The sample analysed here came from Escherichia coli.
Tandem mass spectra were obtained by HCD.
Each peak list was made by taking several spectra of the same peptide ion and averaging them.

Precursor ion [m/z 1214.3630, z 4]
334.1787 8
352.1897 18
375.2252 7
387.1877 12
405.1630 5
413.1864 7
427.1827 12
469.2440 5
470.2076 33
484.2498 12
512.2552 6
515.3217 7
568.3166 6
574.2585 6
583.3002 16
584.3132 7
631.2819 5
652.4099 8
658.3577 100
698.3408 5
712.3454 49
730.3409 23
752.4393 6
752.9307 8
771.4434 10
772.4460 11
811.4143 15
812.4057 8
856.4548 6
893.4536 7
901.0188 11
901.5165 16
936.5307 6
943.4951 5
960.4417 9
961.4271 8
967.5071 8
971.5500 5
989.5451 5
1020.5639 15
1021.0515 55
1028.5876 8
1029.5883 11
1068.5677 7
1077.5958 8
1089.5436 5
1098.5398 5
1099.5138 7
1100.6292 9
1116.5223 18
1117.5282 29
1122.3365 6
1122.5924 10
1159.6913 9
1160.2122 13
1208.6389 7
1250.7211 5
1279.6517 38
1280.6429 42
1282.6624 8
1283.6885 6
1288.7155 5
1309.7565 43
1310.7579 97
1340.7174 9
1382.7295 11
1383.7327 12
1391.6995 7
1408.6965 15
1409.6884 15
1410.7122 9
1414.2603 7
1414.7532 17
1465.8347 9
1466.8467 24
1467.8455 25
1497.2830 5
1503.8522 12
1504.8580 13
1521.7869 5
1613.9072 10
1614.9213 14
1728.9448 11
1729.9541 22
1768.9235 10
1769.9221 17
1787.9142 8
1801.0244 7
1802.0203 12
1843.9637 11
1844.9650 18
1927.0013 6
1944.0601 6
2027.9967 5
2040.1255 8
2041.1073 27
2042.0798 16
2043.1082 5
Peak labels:
m/z 387.1877: y3 +DPR
m/z 484.2498: y4 +P
m/z 712.3454: y6 +PM
m/z 811.4143: y7 +V
m/z 967.5071: y9 +GV
m/z 1068.5677: y10 +T
m/z 1280.6429: y12 +PN[Deamidated]
m/z 1409.6884: y13 +E
m/z 812.4057: y15^2+ +TI
m/z 2027.9967: y18 +PFC[Carbamidomethyl]
m/z 413.1864: b4
m/z 470.2076: b5 +G
m/z 583.3002: b6 +L
m/z 893.4536: b9 +PNV
m/z 856.4548: b17^2+
m/z 1283.6885: b26^2+
m/z 1340.7174: b27^2+ +N
m/z 1414.2603: b28^2+ +F
m/z 1787.9142: b34^2+
m/z 1391.6995: y13-H2O
m/z 405.1630: int. PFC[Carbamidomethyl]
m/z 584.3132: b6 isotope
m/z 1410.7122: y13 isotope
m/z 1414.7532: b28^2+ isotope
Interpretation: C[Pyro-carbamidomethyl]GIVGLPNVGKSTLFNALTKAGIEAANFPFC[Carbamidomethyl]TIEPN[Deamidated]TGVVPMPDPR
Estimated probability: 70%
Lower-ranked matches: C[Pyro-carbamidomethyl]GIVGLPNVGKSTLFNALTKAGIEAAN[Deamidated]FPFC[Carbamidomethyl]TIEPNTGVVPMPDPR 15%
The doubt is over which residue is modified.
Protein: Ribosome-binding ATPase YchF (ychF, P0ABU2); Organism: Escherichia coli